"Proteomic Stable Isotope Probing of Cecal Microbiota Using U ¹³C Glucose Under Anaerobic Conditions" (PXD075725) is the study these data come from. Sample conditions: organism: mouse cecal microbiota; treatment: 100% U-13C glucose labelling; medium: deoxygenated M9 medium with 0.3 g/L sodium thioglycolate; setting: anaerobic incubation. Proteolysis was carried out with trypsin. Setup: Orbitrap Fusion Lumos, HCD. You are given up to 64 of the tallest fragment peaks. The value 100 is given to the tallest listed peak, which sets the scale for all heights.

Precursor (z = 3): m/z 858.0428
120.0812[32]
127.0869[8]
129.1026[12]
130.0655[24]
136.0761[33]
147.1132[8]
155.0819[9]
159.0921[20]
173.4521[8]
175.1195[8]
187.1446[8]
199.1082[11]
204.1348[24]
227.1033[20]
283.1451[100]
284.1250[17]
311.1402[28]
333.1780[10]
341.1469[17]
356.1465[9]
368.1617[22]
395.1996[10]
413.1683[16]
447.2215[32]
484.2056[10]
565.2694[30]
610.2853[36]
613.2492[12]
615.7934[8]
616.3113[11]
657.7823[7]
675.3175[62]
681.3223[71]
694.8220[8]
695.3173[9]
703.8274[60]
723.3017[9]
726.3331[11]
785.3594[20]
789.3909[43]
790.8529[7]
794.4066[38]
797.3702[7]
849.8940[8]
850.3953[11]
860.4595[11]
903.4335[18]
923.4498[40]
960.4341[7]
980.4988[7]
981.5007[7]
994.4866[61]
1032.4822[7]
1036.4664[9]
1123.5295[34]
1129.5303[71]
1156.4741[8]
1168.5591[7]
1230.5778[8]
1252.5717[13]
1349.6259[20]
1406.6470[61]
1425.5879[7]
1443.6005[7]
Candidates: {"FQDYHYTNSWTPENPGAEYPR": "90%"}
Mass error: -1.0 ppm
Intensity explained: 29%
Bonds covered: 7 of 20
Residues the ladder does not order: F1-S9, P15-P20
What each peak is: 120.0812 (imm F), 136.0761 (imm Y), 159.0921 (imm W), 175.1195 (y1), 341.1469 (int(PEN)), 395.1996 (y7(2+)), 565.2694 (y10(2+)), 615.7934 (y11(2+)), 675.3175 (y6-NH3), 789.3909 (y7), 903.4335 (y8), 1032.4822 (y9), 1129.5303 (y10), 1156.4741 (b9), 1230.5778 (y11), 1425.5879 (b11-H2O), 1443.6005 (b11)
Probable second peptide in the scan: FYGPEEAEIAYNEGK (2+), giving 147.1132 (y1), 204.1348 (y2), 311.1402 (b2), 333.1780 (y3), 368.1617 (b3), 447.2215 (y4), 610.2853 (y5), 681.3223 (y6), 723.3017 (b6), 794.4066 (y7), 923.4498 (y8), 994.4866 (y9), 1036.4664 (b9), 1123.5295 (y10), 1252.5717 (y11), 1349.6259 (y12), 1406.6470 (y13)